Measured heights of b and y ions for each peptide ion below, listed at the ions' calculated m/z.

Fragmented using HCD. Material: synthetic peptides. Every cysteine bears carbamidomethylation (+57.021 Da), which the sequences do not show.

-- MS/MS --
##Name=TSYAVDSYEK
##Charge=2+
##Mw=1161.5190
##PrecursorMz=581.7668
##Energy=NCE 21
#Product m/z  int  annotation
147.1128  150  y1
189.0870  930  b2
352.1503  222  b3
423.1874  281  b4
487.7269  691  y8^2+
522.2559  160  b5
526.2507  127  y4
641.2777  461  y5
740.3461  749  y6
811.3832  987  y7
974.4465  999  y8
1061.4786  130  y9

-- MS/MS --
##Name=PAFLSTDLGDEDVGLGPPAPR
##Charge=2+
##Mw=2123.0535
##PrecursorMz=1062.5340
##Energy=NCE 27
#Product m/z  int  annotation
169.0972  448  b2
175.1190  44  y1
272.1717  291  y2
316.1656  999  b3
429.2496  511  b4
440.2616  87  y4
516.2817  245  b5
537.3143  592  y5
594.3358  785  y6
617.3293  40  b6
707.4199  137  y7
732.3563  532  b7
764.4413  515  y8
845.4404  179  b8
848.4128  37  y17^2+
863.5098  273  y9
902.4618  76  b9
904.9549  27  y18^2+
978.5367  197  y10
1017.4888  93  b10
1107.5793  226  y11
1146.5314  40  b11
1222.6062  195  y12
1261.5583  103  b12
1279.6277  918  y13
1392.7118  416  y14
1417.6482  27  b14
1507.7388  314  y15
1530.7322  111  b15
1587.7537  57  b16
1608.7864  293  y16
1695.8184  456  y17
1808.9025  108  y18

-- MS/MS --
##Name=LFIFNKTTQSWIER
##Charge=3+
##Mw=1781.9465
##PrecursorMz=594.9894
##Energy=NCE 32
#Product m/z  int  annotation
175.1190  260  y1
261.1598  999  b2
304.1616  136  y2
374.2438  53  b3
417.2456  230  y3
574.8066  277  y9^2+
603.3250  186  y4
631.8280  304  y10^2+
690.3569  479  y5
705.3622  579  y11^2+
761.9042  638  y12^2+
818.4155  198  y6
835.4385  183  y13^2+
919.4632  508  y7
1020.5109  827  y8
1148.6058  178  y9
1262.6488  137  y10
1409.7172  28  y11

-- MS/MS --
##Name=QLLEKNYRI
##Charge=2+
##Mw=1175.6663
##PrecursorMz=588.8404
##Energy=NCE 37
#Product m/z  int  annotation
132.1019  66  y1
242.1499  150  b2
288.2030  71  y2
347.2057  81  y5^2+
355.2340  78  b3
411.7271  91  y6^2+
451.2664  102  y3
468.2691  128  y7^2+
523.2931  264  b8^2+
524.8111  52  y8^2+
565.3093  391  y4
693.4042  617  y5
822.4468  999  y6
935.5309  909  y7
1048.6150  84  y8

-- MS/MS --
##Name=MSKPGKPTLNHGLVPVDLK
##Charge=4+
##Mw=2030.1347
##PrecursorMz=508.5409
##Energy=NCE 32
#Product m/z  int  annotation
147.1128  257  y1
219.0798  56  b2
260.1969  748  y2
286.1761  194  y5^2+
315.1756  30  b6^2+
335.7103  16  y6^2+
347.1747  53  b3
363.7020  15  b7^2+
375.2238  136  y3
397.8816  105  b11^3+
416.8888  312  b12^3+
454.5835  133  b13^3+
468.2733  108  y13^3+
474.2922  67  y4
487.6063  72  b14^3+
489.2926  41  y9^2+
510.9716  16  y14^3+
527.7893  20  b10^2+
546.3140  14  y10^2+
562.3297  263  y16^3+
571.3450  999  y5
591.3223  25  b17^3+
596.3188  86  b11^2+
602.8561  20  y11^2+
605.0280  73  y17^3+
624.8295  305  b12^2+
629.3439  82  b6
634.0387  100  y18^3+
653.3799  97  y12^2+
670.4134  177  y6
681.3715  358  b13^2+
701.9062  267  y13^2+
730.9058  307  b14^2+
783.4974  62  y7
794.4645  31  y15^2+
827.4444  12  b8
840.5189  150  y8
842.9908  279  y16^2+
886.4798  23  b17^2+
977.5778  23  y9
1091.6207  18  y10
1402.8053  18  y13

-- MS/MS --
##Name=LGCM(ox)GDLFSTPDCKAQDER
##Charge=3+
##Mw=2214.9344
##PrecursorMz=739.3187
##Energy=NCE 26
#Product m/z  int  annotation
171.1128  126  b2
175.1190  125  y1
304.1616  852  y2
331.1435  319  b3
453.7085  362  y7^2+
478.1789  143  b4
547.2471  54  y4
559.7484  764  y9^2+
610.2722  191  y10^2+
618.2842  149  y5
650.2272  184  b6
653.7883  567  y11^2+
727.3224  603  y12^2+
746.3792  41  y6
763.3113  157  b7
783.8645  476  y13^2+
841.3779  208  y14^2+
869.8887  999  y15^2+
906.4098  134  y7
910.3798  183  b8
943.4064  826  y16^2+
956.8973  240  b17^2+
1023.4217  164  y17^2+
1051.9325  493  y18^2+
1118.4895  350  y9

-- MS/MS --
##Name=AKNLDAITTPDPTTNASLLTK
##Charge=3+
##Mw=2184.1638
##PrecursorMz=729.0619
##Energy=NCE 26
#Product m/z  int  annotation
147.1128  56  y1
200.1394  61  b2
248.1605  86  y2
314.1823  13  b3
361.2445  63  y3
363.7109  20  b7^2+
414.2347  18  b8^2+
427.2664  50  b4
474.3286  29  y4
523.2980  999  y10^2+
542.2933  89  b5
561.3607  110  y5
570.7984  17  b11^2+
580.8115  47  y11^2+
613.3304  135  b6
629.3379  724  y12^2+
632.3978  86  y6
669.8486  39  b13^2+
679.8618  143  y13^2+
720.3724  22  b14^2+
726.4145  270  b7
746.4407  217  y7
812.9125  37  b16^2+
827.4622  151  b8
847.4883  273  y8
928.5098  384  b9
948.5360  125  y9
993.5231  18  y19^2+
1045.5887  599  y10
1140.5895  220  b11
1160.6157  120  y11
1257.6685  306  y12

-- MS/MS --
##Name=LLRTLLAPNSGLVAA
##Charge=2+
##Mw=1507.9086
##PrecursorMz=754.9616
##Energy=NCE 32
#Product m/z  int  annotation
161.0921  126  y2
227.1754  20  b2
260.1605  64  y3
383.2765  38  b3
391.2683  24  b7^2+
439.7947  65  b8^2+
484.3242  14  b4
496.8162  67  b9^2+
540.3322  58  b10^2+
568.8430  372  b11^2+
597.4083  83  b5
625.3850  139  b12^2+
674.9192  33  b13^2+
710.4923  340  b6
728.3937  85  y8
781.5294  999  b7
799.4308  28  y9
992.6251  91  b9
1079.6571  44  b10
1136.6786  719  b11
1249.7627  443  b12
1348.8311  45  b13

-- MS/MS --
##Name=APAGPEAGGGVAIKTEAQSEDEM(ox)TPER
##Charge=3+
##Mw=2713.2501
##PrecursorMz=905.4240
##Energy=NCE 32
#Product m/z  int  annotation
169.0972  999  b2
175.1190  426  y1
240.1343  173  b3
297.1557  173  b4
401.2143  766  y3
502.2620  312  y4
523.2511  594  b6
649.2974  261  y5
765.3526  458  b10
778.3400  591  y6
833.8649  296  y14^2+
893.3669  417  y7
1022.4095  331  y8
1109.4415  963  y9
1157.5288  369  b24^2+
1161.0317  422  y22^2+
1237.5001  438  y10
1273.5874  323  y25^2+
1308.5372  580  y11
1437.5798  232  y12
1538.6276  377  y13
1666.7224  179  y14